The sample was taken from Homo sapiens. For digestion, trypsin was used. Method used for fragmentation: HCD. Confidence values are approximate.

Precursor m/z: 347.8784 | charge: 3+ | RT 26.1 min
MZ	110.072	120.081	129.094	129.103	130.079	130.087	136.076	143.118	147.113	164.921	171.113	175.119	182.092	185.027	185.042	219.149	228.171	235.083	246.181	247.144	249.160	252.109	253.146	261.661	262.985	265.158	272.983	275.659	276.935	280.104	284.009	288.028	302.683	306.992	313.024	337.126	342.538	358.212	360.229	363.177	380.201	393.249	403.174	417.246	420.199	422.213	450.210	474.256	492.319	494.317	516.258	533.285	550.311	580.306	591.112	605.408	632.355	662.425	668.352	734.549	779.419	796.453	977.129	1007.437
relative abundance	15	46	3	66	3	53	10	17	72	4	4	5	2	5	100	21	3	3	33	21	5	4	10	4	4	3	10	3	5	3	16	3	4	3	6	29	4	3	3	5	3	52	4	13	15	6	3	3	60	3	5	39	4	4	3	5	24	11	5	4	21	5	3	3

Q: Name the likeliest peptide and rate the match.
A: KNHGLVFVK (confidence 99%)

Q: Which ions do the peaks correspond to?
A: 147.113: y1+; 129.103: y1-H2O+; 492.319: y4+; 130.087: y1-NH3+; 393.249: y3+; 120.081: immonium F; 533.285: b5-NH3+; 246.181: y2+; 632.355: b6-NH3+; 219.149: VF-CO internal; 247.144: VF internal; 779.419: b7-NH3+; 143.118: GL-CO internal; 110.072: immonium H; 420.199: b4-NH3+; 662.425: y6+; 422.213: NHGL internal; 363.177: b3-NH3+; 796.453: b7+; 605.408: y5+; 171.113: GL internal; 550.311: b5+; 252.109: NH internal; 380.201: b3+; 228.171: y2-H2O+; 275.659: b5++; 360.229: LVF internal; 182.092: b3-NH3++

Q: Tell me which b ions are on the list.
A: b3, b5 and b7.

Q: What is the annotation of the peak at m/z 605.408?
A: The signal at m/z 605.408 is annotated y5+: the last 5 residues (LVFVK), charge 1+.

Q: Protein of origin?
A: Kelch-like protein 7 (KLHL7, Q8IXQ5), residues 472 to 480.